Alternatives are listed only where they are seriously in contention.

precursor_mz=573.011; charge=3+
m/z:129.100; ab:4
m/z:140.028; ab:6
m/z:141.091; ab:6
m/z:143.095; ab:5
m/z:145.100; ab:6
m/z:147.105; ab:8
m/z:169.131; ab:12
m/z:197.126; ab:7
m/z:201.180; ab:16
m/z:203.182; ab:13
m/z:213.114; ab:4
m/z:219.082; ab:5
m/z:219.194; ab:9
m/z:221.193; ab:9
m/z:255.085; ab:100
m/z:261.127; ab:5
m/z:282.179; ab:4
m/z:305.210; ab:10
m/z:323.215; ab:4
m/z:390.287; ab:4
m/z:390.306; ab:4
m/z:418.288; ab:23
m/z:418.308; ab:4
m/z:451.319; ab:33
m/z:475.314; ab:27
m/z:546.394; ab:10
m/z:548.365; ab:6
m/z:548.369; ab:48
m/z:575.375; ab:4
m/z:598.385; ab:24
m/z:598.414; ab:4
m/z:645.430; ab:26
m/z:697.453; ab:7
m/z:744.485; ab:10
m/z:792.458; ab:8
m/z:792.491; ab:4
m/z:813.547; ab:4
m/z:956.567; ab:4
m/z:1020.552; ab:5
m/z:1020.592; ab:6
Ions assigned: 451.319 y_1, 598.385 y_2, 697.453 y_3, 418.288 b_1, 475.314 b_2, 645.430 b_4, 792.458 b_5, 1020.552 b_7, 956.567 b_7-64, 390.306 a_1, 546.394 a_3, 305.210 whole tag
Putative peptide: [iTRAQ8plex]-IGVAM[Oxidation]LDVFK[iTRAQ8plex]
Estimated confidence: secure, 99%
Mods: an iTRAQ 8-plex tag on the N-terminus, oxidation on M5 and an iTRAQ 8-plex tag on K10
Calculated mass: 1716.0105 Da
Intensity explained: 37%
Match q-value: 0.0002
Neutral mass: 1716.011 Da
Order not fixed by the main ion series: V3-A4, L6-D7

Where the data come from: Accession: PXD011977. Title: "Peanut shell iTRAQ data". organism=Arachis hypogaea. The sample: run type: fraction series; material: shell; extract: high-pH reversed-phase peptide fraction; itraq channels: mixed treatment conditions. The digesting enzyme was trypsin. The instrument used was TripleTOF 5600.